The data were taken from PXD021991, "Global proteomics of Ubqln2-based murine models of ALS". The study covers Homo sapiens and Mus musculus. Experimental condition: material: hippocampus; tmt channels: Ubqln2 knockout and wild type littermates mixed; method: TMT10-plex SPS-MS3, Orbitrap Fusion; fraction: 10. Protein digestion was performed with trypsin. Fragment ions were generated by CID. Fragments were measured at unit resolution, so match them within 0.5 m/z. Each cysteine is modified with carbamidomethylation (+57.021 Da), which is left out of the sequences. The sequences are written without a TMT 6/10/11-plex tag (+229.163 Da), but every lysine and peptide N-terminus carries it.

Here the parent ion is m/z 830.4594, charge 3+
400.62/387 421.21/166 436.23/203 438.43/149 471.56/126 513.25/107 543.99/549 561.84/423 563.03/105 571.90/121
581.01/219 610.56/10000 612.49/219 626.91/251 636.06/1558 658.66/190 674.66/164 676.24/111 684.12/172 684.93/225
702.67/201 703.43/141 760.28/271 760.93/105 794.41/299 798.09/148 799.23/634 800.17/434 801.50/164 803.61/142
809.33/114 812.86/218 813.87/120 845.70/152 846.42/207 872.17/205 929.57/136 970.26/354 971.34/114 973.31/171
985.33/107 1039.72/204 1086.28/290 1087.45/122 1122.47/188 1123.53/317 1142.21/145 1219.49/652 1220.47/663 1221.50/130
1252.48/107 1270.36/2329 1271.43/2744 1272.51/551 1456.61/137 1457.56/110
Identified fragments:
  543.99 y3 +PAK
  799.23 y6 +PSA
  561.84 y9^2 +PPE
  1219.49 y10 +P
  610.56 y10^2
  702.67 y12^2 +GQ
  760.28 y13^2 +N[Deamidated]
  436.23 b7^2
  970.26 b8 +V
  1270.36 b11 +N[Deamidated]GQ
  636.06 b11^2
  971.34 b8 iso1
Sequence: HAPPPAAVN[Deamidated]GQPPPEPSAPAK, probability 70% or HAPPPAAVNGQ[Deamidated]PPPEPSAPAK, probability 10%
The fragments leave the site open.